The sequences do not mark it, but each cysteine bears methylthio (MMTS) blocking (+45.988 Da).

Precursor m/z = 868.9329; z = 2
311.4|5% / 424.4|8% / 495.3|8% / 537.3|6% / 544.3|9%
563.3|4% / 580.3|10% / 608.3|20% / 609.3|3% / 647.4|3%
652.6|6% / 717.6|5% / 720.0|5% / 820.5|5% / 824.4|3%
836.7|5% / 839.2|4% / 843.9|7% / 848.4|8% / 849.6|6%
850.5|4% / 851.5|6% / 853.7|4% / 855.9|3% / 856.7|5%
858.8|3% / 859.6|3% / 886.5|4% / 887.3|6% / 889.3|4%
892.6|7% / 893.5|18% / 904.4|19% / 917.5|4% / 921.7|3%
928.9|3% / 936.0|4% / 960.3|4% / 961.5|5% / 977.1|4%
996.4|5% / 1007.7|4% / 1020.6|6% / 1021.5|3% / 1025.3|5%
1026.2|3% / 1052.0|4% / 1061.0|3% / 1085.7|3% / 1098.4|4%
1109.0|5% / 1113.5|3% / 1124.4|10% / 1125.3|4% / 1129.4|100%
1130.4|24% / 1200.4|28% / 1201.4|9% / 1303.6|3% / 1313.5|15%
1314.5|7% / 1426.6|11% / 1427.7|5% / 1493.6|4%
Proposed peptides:
- YM[+15.9949]ILAPAIMAAESDPK - 99%
Modified residues: oxidation on M2
Backbone bonds with an ion: 8 of 15
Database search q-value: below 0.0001
Species: Bemisia tabaci
Observed mass: 1735.851 Da
Fragment ions:
  848.4 y8
  961.5 y9 +I
  1129.4 y11 +PA
  1200.4 y12 +A
  1313.5 y13 +L
  1426.6 y14 +I
  424.4 b3 +YM[+15.9949]I
  537.3 b4 +L
  608.3 b5 +A
  889.3 b8 +PAI
  1020.6 b9 +M
  1493.6 b14
  580.3 a5
  609.3 b5 M+1
  849.6 y8 M+1
  1021.5 b9 M+1
  1130.4 y11 M+1
  1201.4 y12 M+1
  1314.5 y13 M+1
  1427.7 y14 M+1

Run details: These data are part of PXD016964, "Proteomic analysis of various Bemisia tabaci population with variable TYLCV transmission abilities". organism=Bemisia tabaci. The sample: material: whole adult insects; medium: cotton seedlings. The peptides result from digestion with trypsin. Spectra from LTQ Orbitrap Velos. MS2 resolution: low (0.5 m/z tolerance).